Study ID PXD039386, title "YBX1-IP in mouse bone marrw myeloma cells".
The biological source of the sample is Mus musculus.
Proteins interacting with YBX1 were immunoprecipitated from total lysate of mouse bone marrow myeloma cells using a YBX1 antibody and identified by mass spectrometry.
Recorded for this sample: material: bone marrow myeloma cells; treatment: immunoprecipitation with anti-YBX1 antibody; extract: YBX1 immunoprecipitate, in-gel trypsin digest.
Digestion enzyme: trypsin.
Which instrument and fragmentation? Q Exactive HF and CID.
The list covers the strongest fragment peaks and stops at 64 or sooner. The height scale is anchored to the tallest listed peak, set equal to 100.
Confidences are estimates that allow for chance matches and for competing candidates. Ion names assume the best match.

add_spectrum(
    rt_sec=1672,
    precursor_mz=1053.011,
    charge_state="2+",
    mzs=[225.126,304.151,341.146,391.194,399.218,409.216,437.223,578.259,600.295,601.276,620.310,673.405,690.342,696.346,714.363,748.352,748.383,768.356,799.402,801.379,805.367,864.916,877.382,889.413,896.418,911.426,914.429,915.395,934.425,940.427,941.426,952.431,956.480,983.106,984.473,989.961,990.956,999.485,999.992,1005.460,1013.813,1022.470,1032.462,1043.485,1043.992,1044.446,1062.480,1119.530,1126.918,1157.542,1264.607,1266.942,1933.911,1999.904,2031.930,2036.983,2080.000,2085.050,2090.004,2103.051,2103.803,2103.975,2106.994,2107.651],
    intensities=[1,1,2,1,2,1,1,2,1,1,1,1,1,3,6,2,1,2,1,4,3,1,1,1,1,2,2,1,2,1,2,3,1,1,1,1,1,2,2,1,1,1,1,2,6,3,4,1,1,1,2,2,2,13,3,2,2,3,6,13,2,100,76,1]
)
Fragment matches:
391.19	y3+
690.34	y5+
805.37	y6+
934.43	y7+
1062.48	y8+
601.28	b5+
714.36	b6+
1044.45	y8-H2O+
1157.54	y9-H2O+
225.13	b2-H2O+
696.35	b6-H2O+
1043.99	precursor-H2O++
Leading candidate: ELETQISELQEDLE[Carbamidomethyl]SER
Confidence in the match: speculative
Measured neutral mass: 2104.007 Da